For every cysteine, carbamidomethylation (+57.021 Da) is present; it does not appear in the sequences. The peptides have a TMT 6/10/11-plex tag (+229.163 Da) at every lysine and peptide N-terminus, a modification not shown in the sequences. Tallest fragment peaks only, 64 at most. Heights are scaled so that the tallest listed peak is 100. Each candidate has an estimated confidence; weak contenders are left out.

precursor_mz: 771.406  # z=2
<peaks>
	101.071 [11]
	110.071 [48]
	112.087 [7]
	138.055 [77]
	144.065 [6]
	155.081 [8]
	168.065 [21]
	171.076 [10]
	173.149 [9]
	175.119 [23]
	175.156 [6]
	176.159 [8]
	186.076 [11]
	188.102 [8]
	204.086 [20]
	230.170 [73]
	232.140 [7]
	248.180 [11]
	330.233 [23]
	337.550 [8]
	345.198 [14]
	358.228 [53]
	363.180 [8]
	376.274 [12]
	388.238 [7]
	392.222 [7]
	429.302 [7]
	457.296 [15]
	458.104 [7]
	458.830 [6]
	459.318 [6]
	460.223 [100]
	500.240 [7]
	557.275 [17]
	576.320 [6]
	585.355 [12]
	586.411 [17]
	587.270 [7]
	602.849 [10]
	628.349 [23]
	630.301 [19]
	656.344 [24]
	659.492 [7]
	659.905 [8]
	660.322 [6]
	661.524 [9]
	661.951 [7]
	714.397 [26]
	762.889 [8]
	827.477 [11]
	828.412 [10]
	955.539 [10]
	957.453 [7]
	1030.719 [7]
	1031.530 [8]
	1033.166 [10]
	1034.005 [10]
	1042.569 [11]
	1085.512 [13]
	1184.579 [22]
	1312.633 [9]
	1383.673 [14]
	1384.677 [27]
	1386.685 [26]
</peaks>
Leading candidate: QVQEIQSHMGR (very high)
Modified residues: only the fixed ones | Matched intensity: 40% | Bonds covered: 10 of 10 | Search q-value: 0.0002 | Measured neutral mass: 1540.797 Da | Stretches of unproven order: none
Annotation: 175.119 is y1+ | 232.140 is y2+ | 363.180 is y3+ | 500.240 is y4+ | 587.270 is y5+ | 828.412 is y7+ | 957.453 is y8+ | 1085.512 is y9+ | 1184.579 is y10+ | 358.228 is b1+ | 457.296 is b2+ | 585.355 is b3+ | 714.397 is b4+ | 827.477 is b5+ | 955.539 is b6+ | 1042.569 is b7+ | 330.233 is a1+ | 429.302 is a2+ | 762.889 is precursor-NH3++ | 101.071 is immonium Q | 110.071 is immonium H | 112.087 is immonium R-NH3 | 230.170 is intact tag

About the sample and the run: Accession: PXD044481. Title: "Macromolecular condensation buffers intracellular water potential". Organism: Mus musculus. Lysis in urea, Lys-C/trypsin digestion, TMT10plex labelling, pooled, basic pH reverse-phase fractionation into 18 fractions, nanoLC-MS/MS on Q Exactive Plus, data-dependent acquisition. The sample: material: primary lung fibroblasts; tmt channels: control, hypoosmotic, hyperosmotic, low temperature, high temperature (duplicates) mixed in one run. The enzyme used for digestion was trypsin. Peptides were fragmented with HCD.